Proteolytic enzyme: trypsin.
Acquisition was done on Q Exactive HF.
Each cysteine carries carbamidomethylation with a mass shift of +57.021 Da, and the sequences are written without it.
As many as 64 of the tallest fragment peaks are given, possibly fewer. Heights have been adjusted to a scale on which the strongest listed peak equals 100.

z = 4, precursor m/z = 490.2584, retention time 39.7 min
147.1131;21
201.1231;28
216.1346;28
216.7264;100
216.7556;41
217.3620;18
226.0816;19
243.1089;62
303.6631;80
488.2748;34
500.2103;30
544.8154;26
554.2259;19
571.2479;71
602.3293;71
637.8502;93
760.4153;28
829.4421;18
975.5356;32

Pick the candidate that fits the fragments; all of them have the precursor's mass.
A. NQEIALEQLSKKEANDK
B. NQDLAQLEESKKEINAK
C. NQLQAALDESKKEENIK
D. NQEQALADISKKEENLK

Option D: NQEQALADISKKEENLK. The number of matched b and y ions is 2 for A, 2 for B, 5 for C and 10 for D.

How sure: 99%
Annotation:
y11++ 637.8502
y10++ 602.3293
b5 571.2479
b2 243.1089
y8++ 488.2748
y8 975.5356
b4 500.2103
int IS 201.1231
y6 760.4153
int SK 216.1346
y9++ 544.8154
y1 147.1131
b2-NH3 226.0816
b5-NH3 554.2259